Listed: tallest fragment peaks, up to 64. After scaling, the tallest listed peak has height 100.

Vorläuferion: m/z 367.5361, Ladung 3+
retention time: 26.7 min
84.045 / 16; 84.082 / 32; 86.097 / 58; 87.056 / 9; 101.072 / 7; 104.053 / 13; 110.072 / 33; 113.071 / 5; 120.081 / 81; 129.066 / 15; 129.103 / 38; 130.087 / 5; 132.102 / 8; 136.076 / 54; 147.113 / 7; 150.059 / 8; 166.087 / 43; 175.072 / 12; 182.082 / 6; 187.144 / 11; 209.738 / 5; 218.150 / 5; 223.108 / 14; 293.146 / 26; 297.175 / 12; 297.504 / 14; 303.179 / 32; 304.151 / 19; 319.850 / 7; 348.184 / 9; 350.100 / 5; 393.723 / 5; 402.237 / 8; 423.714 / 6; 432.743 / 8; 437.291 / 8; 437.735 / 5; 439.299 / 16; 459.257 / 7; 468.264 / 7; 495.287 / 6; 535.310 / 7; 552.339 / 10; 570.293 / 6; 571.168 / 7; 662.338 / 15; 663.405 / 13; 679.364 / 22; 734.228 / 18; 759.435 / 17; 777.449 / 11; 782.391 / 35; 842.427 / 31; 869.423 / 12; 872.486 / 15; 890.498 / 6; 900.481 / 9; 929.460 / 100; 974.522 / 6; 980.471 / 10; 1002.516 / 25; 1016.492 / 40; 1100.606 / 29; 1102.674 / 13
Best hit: HRAGLKNSAF
Probability: 99%
PTMs: none
Elemental formula: C48H77N17O13
Intensity explained: 28%
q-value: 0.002
Protein match: WD repeat-containing protein 19 (WDR19, Q8NEZ3)
Residues: 1202-1211
Protein's organism: Homo sapiens
Observed mass: 1099.586 Da
Residues the ladder does not order: H1-L5
Fragment assignments:
  84.08 K-NH3 immonium
  86.10 L/I immonium
  87.06 N immonium
  110.07 H immonium
  120.08 F immonium
  166.09 y1+
  432.74 b8++
  459.26 b9-H2O++
  468.26 b9++
  535.31 b5+
  663.41 b6+
  759.44 b7-H2O+
  777.45 b7+

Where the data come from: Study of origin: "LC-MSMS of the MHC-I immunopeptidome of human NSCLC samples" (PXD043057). The origin of the sample is Homo sapiens. No digest: the peptides were measured without adding a protease. MS instrument: orbitrap.